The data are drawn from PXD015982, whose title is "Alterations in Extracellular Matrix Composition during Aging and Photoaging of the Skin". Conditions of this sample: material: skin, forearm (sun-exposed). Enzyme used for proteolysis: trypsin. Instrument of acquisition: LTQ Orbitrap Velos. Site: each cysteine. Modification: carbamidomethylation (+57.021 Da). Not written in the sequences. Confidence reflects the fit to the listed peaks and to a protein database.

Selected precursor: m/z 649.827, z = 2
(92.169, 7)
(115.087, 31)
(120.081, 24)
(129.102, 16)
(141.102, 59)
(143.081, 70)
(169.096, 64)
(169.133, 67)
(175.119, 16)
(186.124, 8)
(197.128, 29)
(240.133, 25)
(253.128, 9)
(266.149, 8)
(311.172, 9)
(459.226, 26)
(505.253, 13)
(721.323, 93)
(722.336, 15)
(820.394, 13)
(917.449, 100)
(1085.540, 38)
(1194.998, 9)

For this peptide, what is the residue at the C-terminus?
Arginine (R)

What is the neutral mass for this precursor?
In daltons, 1297.639, from (m/z − 1.00728) × 2.

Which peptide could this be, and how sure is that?
AAAPAPVSEAVCR [near certain]

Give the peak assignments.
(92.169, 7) [none]
(115.087, 31) [a2+]
(120.081, 24) [none]
(129.102, 16) [none]
(141.102, 59) [internal AP-CO]
(143.081, 70) [b2+]
(169.096, 64) [internal AP]
(169.133, 67) [internal PV-CO]
(175.119, 16) [y1+]
(186.124, 8) [a3+]
(197.128, 29) [internal PV]
(240.133, 25) [internal AAP]
(253.128, 9) [none]
(266.149, 8) [internal PAP]
(311.172, 9) [b4+]
(459.226, 26) [y8++]
(505.253, 13) [y4+]
(721.323, 93) [y6+]
(722.336, 15) [none]
(820.394, 13) [y7+]
(917.449, 100) [y8+]
(1085.540, 38) [y10+]
(1194.998, 9) [none]

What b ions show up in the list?
b2 and b4.

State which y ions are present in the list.
y1, y4, y6, y7, y8 and y10.

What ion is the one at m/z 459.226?
m/z 459.226 is labelled y8++, which refers to the last 8 residues (PVSEAVCR), charge 2+.

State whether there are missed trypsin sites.
None were missed.